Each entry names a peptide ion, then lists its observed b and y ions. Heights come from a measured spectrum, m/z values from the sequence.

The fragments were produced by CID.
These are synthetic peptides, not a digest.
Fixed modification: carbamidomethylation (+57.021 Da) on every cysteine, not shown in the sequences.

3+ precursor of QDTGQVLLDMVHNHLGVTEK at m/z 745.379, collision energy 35
238.639|18 (y4^2+),244.093|214 (b2),267.150|47 (y5^2+),276.155|225 (y2),345.140|125 (b3),377.203|406 (y3),392.222|94 (y7^2+),402.162|387 (b4),449.243|238 (y8^2+),476.271|231 (y4),
517.773|1559 (y9^2+),530.221|193 (b5),533.293|710 (y5),567.307|843 (y10^2+),629.289|327 (b6),632.827|5132 (y11^2+),646.377|702 (y6),669.330|285 (b12^2+),690.340|3213 (y12^2+),726.351|909 (b13^2+),
783.436|723 (y7),803.424|10000 (y14^2+),851.422|334 (b15^2+),852.959|6655 (y15^2+),855.457|395 (b8),897.479|1143 (y8),916.988|1046 (y16^2+),929.467|249 (b17^2+),945.499|2006 (y17^2+),970.484|647 (b9),
979.991|1501 (b18^2+),996.023|4375 (y18^2+),1034.538|1059 (y9),1044.513|916 (b19^2+),1053.536|2196 (y19^2+),1101.525|112 (b10),1133.606|190 (y10),1200.593|23 (b11),1264.647|142 (y11)

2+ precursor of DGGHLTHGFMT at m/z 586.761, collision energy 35
173.056|21 (b2),230.077|39 (b3),251.106|652 (y2),291.138|91 (b6^2+),347.155|130 (y6^2+),359.667|73 (b7^2+),367.136|242 (b4),388.178|586 (b8^2+),398.174|72 (y3),455.196|210 (y4),
461.712|7285 (b9^2+),472.226|350 (y8^2+),480.220|631 (b5),500.737|247 (y9^2+),527.232|10000 (b10^2+),529.248|878 (y10^2+),581.268|60 (b6),592.255|46 (y5),693.302|451 (y6),718.327|775 (b7),
775.348|473 (b8),806.387|394 (y7),922.417|2280 (b9),943.445|67 (y8),1000.467|8 (y9),1053.457|389 (b10),1057.488|18 (y10)

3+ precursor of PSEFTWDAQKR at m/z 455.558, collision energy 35
175.119|565 (y1),185.092|676 (b2),216.140|145 (y3^2+),251.658|1952 (y4^2+),303.214|289 (y2),309.172|587 (y5^2+),314.135|593 (b3),402.212|785 (y6^2+),431.272|2693 (y3),461.203|424 (b4),
502.310|1093 (y4),526.270|1738 (y8^2+),562.251|612 (b5),590.791|3066 (y9^2+),595.777|262 (b10^2+),617.337|2025 (y5),634.307|10000 (y10^2+),748.330|190 (b6),803.416|472 (y6),863.357|333 (b7),
904.464|120 (y7),1062.453|51 (b9)

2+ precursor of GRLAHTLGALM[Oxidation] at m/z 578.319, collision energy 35
166.053|714 (y1),214.130|181 (b2),268.159|32 (b5^2+),279.137|2864 (y2),318.682|123 (b6^2+),327.214|318 (b3),350.174|506 (y3),375.224|268 (b7^2+),398.251|1130 (b4),403.735|1553 (b8^2+),
407.196|1702 (y4),415.215|10 (y8^2+),439.254|10000 (b9^2+),495.796|9575 (b10^2+),520.280|1417 (y5),535.310|2524 (b5),549.808|274 (y10^2+),621.328|1636 (y6),636.358|1378 (b6),749.442|4158 (b7),
758.387|755 (y7),806.463|1058 (b8),829.424|189 (y8),877.500|3652 (b9),942.508|279 (y9),990.584|3259 (b10),1098.609|6 (y10)

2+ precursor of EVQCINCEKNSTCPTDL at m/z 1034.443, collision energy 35
348.177|156 (y3),357.177|192 (b3),445.229|8438 (y4),517.208|318 (b4),518.242|56 (y9^2+),581.255|10 (b9^2+),605.260|3362 (y5),630.292|635 (b5),638.276|16 (b10^2+),681.792|73 (b11^2+),
706.308|631 (y6),732.316|89 (b12^2+),744.334|435 (b6),776.343|246 (y13^2+),793.340|637 (y7),812.332|519 (b13^2+),856.358|563 (y14^2+),860.858|98 (b14^2+),904.365|978 (b7),907.383|1008 (y8),
911.382|1068 (b15^2+),968.895|4121 (b16^2+),969.921|448 (y16^2+),1033.408|5 (b8),1035.478|5 (y9),1161.503|803 (b9),1164.520|1087 (y10),1275.546|1128 (b10),1324.551|1478 (y11),1362.578|1543 (b11),
1438.594|3574 (y12),1463.625|4048 (b12),1551.678|511 (y13),1623.656|10000 (b13),1711.708|659 (y14),1936.783|6 (b16)

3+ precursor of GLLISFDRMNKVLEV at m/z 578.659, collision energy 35
171.113|184 (b2),247.129|85 (y2),284.197|1742 (b3),351.213|129 (y6^2+),360.213|44 (y3),397.281|1111 (b4),451.758|395 (b8^2+),484.313|768 (b5),494.784|282 (y8^2+),517.279|332 (b9^2+),
587.376|56 (y5),625.832|2075 (y10^2+),631.381|209 (b6),669.348|10000 (y11^2+),687.882|555 (b12^2+),701.419|297 (y6),725.890|9365 (y12^2+),744.424|1752 (b13^2+),746.408|128 (b7),782.432|7949 (y13^2+),
808.945|6274 (b14^2+),832.460|138 (y7),902.509|72 (b8),988.561|14 (y8),1033.550|42 (b9),1147.593|54 (b10)

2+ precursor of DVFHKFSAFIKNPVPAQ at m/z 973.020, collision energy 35
315.166|2600 (y3),362.171|33 (b3),414.235|172 (y4),433.758|5 (y8^2+),466.735|41 (b8^2+),499.230|712 (b4),511.287|871 (y5),540.269|134 (b9^2+),586.327|70 (y11^2+),625.330|770 (y6),
627.325|1261 (b5),717.880|275 (b12^2+),723.909|213 (y13^2+),753.425|2115 (y7),766.406|489 (b13^2+),774.393|867 (b6),792.438|886 (y14^2+),815.941|10000 (b14^2+),861.425|741 (b7),864.467|988 (b15^2+),
865.972|611 (y15^2+),866.509|2290 (y8),899.986|5845 (b16^2+),915.507|2417 (y16^2+),932.462|1444 (b8)

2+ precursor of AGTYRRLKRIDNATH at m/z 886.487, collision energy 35
442.204|743 (y4),549.278|121 (b5),557.231|241 (y5),608.375|657 (b10^2+),612.352|345 (y10^2+),665.889|6465 (b11^2+),670.315|149 (y6),705.379|559 (b6),722.910|364 (b12^2+),758.429|756 (b13^2+),
771.934|168 (y12^2+),808.953|5845 (b14^2+),818.463|10000 (b7),822.458|413 (y13^2+),826.417|475 (y7),946.558|352 (b8),954.512|118 (y8),1067.596|430 (y9),1102.659|148 (b9),1215.743|320 (b10),
1223.697|612 (y10),1330.770|1854 (b11)